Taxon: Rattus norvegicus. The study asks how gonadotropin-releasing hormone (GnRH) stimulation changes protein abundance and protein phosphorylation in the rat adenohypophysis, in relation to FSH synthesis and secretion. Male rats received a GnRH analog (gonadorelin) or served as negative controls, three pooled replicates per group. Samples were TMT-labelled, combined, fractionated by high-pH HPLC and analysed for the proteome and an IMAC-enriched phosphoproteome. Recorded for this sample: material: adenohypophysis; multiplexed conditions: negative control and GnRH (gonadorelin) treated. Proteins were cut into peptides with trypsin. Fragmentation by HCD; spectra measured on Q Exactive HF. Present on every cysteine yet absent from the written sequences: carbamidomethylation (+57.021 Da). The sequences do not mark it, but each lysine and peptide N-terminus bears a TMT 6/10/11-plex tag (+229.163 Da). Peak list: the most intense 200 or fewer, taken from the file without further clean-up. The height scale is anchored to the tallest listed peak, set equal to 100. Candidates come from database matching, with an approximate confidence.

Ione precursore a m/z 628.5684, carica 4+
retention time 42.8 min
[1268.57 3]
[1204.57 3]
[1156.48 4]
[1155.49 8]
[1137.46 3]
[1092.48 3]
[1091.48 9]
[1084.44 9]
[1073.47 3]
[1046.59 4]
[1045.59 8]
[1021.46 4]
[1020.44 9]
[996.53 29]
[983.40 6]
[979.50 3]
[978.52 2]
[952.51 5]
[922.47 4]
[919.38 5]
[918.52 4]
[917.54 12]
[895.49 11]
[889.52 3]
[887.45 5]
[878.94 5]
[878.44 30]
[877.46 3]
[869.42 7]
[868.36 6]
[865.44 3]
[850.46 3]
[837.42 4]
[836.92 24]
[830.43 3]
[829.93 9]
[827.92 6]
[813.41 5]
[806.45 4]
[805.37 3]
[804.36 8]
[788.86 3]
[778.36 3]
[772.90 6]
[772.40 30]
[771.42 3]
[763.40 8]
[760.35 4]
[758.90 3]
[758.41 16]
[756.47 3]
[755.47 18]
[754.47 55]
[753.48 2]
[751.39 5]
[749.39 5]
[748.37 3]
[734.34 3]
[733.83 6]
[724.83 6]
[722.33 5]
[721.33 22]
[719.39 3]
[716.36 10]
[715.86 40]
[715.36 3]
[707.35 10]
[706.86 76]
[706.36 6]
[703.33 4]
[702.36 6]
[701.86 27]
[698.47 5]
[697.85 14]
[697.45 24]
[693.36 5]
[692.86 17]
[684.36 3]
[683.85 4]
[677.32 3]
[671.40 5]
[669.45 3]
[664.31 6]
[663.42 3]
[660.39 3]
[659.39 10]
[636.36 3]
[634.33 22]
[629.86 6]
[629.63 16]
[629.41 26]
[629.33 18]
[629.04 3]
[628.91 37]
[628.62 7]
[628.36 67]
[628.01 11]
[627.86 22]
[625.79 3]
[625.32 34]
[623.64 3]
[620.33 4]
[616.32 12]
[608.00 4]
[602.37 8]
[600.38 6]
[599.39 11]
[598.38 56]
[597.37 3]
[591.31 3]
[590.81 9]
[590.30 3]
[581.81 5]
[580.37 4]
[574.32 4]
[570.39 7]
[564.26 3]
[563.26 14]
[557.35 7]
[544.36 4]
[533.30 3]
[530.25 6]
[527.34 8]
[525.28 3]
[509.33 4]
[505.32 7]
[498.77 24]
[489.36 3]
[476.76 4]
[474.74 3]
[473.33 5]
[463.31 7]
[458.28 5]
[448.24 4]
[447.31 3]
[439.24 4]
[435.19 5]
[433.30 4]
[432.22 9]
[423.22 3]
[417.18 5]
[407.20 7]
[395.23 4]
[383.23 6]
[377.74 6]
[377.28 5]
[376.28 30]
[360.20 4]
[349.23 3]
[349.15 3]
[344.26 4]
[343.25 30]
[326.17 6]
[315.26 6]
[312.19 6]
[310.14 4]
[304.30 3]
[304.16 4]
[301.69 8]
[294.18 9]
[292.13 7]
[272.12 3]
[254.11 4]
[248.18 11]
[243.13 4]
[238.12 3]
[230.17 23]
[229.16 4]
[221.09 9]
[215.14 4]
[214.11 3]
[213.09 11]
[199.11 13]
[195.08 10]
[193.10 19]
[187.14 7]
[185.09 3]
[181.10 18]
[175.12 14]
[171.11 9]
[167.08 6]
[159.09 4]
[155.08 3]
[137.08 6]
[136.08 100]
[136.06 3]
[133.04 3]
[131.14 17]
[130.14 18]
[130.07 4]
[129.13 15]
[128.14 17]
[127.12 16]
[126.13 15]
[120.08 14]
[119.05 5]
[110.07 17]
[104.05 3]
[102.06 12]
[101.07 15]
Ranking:
1. IPSAVGYQPTLATDM(+15.99)GTMQER	0.99
Chemical formula: C104[13C]4H176N27[15N]O36S2
Cleavages seen: 18 of 20
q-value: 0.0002
Observed mass: 2510.244 Da
Matched peaks:
immonium Y	136.08
b4	598.38
b6	754.47
b1	343.25
b5	697.45
whole tag	230.17
y6	721.33
b6 isotope	755.47
reporter ion	130.14
reporter ion	131.14
reporter ion	128.14
reporter ion	127.12
immonium Q	101.07
reporter ion	129.13
reporter ion	126.13
y4	563.26
y1	175.12
immonium E	102.06
b7	917.54
y3	432.22
y10-CH4SO	1091.48
y9	1084.44
PTL-H2O internal	294.18
y9-CH4SO	1020.44
y10	1155.49
b3	527.34
y7-CH4SO	804.36
b8	1045.59
PTL internal	312.19
y7	868.36
immonium Y isotope	137.08
y8	983.40
PTLA internal	383.23
y5	664.31
a1	315.26
y13-H2O 2+	724.83
y13 2+	733.83
b3-H2O	509.33
b8 isotope	1046.59
b4-H2O	580.37
y6-H2O	703.33
b1 isotope	344.26
y2	304.16
y10 isotope	1156.48
y11-H2O 2+	625.79
y10-CH4SO isotope	1092.48
y10-H2O	1137.46
y4 isotope	564.26
GYQ internal	349.15
y11	1268.57
b6 2nd isotope	756.47
a5	669.45
y14-H2O 2+	788.86
y7-CH4SO isotope	805.37
immonium M	104.05
y11-CH4SO	1204.57